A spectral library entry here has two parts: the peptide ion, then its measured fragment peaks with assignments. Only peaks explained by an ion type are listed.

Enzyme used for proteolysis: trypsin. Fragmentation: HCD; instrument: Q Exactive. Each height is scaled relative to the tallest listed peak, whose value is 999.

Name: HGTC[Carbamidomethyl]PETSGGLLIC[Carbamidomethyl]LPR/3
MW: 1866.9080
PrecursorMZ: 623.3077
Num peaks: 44
110.0719 57 imm H
133.0437 39 imm C(cam)
175.1194 56 y1
195.0883 45 b2
199.1081 38 int. PE-CO
199.1810 131 int. LL-CO
202.0829 40 int. SGG
227.1037 74 int. PE
227.1766 78 int. LL
228.1350 41 int. GGL
255.1460 125 y2-NH3
272.1715 209 y2
277.1140 40 b5^2+
329.6905 56 y5^2+
341.6349 62 b6^2+
383.1543 43 b7-H2O^2+
385.2557 145 y3
392.1574 71 b7^2+
426.6701 59 b8-H2O^2+
438.1573 40 b4-H2O
455.1803 137 b9-H2O^2+
456.1672 367 b4
483.6917 66 b10-H2O^2+
492.6950 84 b10^2+
545.2872 844 y4
658.3716 999 y5
682.2640 186 b6
765.3044 76 b7-H2O
771.4561 688 y6
783.3077 79 b7
852.3301 38 b8-H2O
870.3452 41 b8
884.5391 67 y7
909.3580 50 b9-H2O
941.5647 114 y8
966.3780 92 b10-H2O
984.3854 535 b10
998.5830 186 y9
1069.4735 85 a11
1079.4536 53 b11-H2O
1085.6068 117 y10
1097.4702 401 b11
1186.6580 83 y11
1210.5468 142 b12
How sure: firm, 99%

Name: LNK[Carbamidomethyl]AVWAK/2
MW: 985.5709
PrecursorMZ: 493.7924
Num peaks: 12
129.1027 903 y1-H2O
130.0866 527 y1-NH3
147.1131 896 y1
159.0926 193 imm W
201.1232 147 y2-NH3
218.1504 345 y2
385.2221 999 b6^2+
404.2295 185 y3
437.2521 306 y7^2+
574.3329 316 y5
759.4600 181 y6
769.4359 434 b6
How sure: good, 85%

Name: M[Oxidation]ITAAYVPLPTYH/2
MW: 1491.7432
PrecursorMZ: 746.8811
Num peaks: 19
110.0718 260 imm H
136.0760 337 imm Y
156.0769 248 y1
197.1285 113 b2-CH4SO
233.1322 852 a2
261.1275 463 b2
298.1766 113 b3-CH4SO
319.1412 148 y2
344.1633 221 b3-H2O
362.1746 344 b3
415.2004 164 b4-H2O
504.2508 154 b5
517.2410 999 y4
727.3789 931 y6
826.4515 210 y7
989.5114 128 y8
1060.5422 157 y9
1131.5819 117 y10
1232.6337 188 y11
How sure: firm, 99%

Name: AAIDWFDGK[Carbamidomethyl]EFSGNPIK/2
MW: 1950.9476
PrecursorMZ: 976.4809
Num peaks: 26
115.0870 252 a2
120.0809 203 imm F
129.1028 223 y1-H2O
143.0818 391 b2
147.1131 444 y1
159.0923 362 imm W
256.1670 342 b3
357.2507 789 y3
371.1948 726 b4
557.2760 378 b5
615.3467 345 y6
698.3497 245 y12^2+
762.4246 414 y7
791.3958 664 y13^2+
848.9021 481 y14^2+
891.4543 644 y8
905.4420 321 y15^2+
967.4604 122 p-H2O^2+
1076.5825 232 y9
1133.5966 794 y10
1190.5559 122 b10
1248.6250 912 y11
1395.7001 999 y12
1581.7555 216 y13
1595.7107 129 b14
1696.8236 239 y14
How sure: good, 90%

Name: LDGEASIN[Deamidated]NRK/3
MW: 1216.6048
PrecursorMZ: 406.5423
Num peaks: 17
102.0555 374 imm E
129.1028 476 y1-H2O
130.0868 251 y1-NH3
147.1131 436 y1
201.1238 433 a2
229.1178 187 b2
258.1093 156 int. GEA
302.0985 381 int. DGE
366.7058 144 y6^2+
402.2209 260 y7^2+
417.2578 807 y3
495.2584 195 y9^2+
532.2851 999 y4
552.7699 197 y10^2+
645.3699 345 y5
732.4020 492 y6
803.4387 358 y7
How sure: good, 85%
Other contenders: IDGEASIN[Deamidated]NRK - speculative, 10%